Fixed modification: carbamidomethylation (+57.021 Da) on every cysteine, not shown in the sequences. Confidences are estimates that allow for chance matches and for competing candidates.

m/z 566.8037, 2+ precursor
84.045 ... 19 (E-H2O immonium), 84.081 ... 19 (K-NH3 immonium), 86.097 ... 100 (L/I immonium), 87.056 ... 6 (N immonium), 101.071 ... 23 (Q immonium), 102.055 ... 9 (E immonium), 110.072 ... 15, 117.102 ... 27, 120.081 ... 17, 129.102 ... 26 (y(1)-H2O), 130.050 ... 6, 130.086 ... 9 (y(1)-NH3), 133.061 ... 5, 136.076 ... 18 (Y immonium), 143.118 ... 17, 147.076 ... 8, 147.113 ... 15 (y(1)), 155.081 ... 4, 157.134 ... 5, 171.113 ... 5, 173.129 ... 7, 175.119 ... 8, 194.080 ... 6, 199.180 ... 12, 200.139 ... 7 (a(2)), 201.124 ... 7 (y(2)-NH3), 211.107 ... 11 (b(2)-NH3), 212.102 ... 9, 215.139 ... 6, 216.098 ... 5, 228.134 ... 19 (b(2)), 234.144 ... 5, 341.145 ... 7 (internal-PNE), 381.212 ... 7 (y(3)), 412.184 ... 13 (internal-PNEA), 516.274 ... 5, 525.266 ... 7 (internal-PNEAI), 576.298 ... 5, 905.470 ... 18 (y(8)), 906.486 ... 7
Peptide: VQPNEAIYAK
Probability: 90%
Modified residues: none
Molecular formula: C51H81N13O16
Monoisotopic mass: 1131.5924 Da
Precursor error: +0.4 ppm
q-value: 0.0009
Species: Danio rerio
Measured neutral mass: 1131.593 Da

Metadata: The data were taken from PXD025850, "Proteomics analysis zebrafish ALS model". The sample derives from Danio rerio. Sample details: material: whole larvae; time: 6 days post fertilization. Cleaved with trypsin. The peptides were measured on Q Exactive.